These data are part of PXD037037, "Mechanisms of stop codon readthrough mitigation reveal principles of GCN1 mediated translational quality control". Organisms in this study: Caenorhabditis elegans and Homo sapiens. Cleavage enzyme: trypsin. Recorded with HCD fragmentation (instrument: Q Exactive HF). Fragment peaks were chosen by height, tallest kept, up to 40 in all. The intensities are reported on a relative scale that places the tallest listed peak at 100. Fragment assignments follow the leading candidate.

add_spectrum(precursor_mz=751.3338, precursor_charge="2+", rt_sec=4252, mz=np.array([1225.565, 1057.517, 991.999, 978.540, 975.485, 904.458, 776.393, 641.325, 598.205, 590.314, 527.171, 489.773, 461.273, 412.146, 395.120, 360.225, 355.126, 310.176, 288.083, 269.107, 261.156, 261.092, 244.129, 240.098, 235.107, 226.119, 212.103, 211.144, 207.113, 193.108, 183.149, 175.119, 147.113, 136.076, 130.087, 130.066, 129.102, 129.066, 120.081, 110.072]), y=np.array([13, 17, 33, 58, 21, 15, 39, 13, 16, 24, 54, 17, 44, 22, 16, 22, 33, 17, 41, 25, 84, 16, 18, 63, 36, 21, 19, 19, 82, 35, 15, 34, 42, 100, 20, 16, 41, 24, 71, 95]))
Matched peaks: {"147.113": "y1", "261.156": "y2", "360.225": "y3", "461.273": "y4", "590.314": "y5", "776.393": "y6", "904.458": "y7", "975.485": "y8", "240.098": "b2", "355.126": "b3", "412.146": "b4", "527.171": "b5", "598.205": "b6", "129.102": "y1-H2O", "130.087": "y1-NH3", "244.129": "y2-NH3", "395.120": "b4-NH3", "212.103": "a2", "288.083": "int. DGD"}
Potential peptides:
* [-17.0265]-QQDGDAQWETVNK [confident]
Elemental formula: C63H92N18O25
Calculated monoisotopic mass: 1500.6481 Da
Explained intensity: 46%
Cleavages seen: 11 of 12
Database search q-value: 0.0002
Taxon: Caenorhabditis elegans
Order not shown by the fragments: Q1-Q2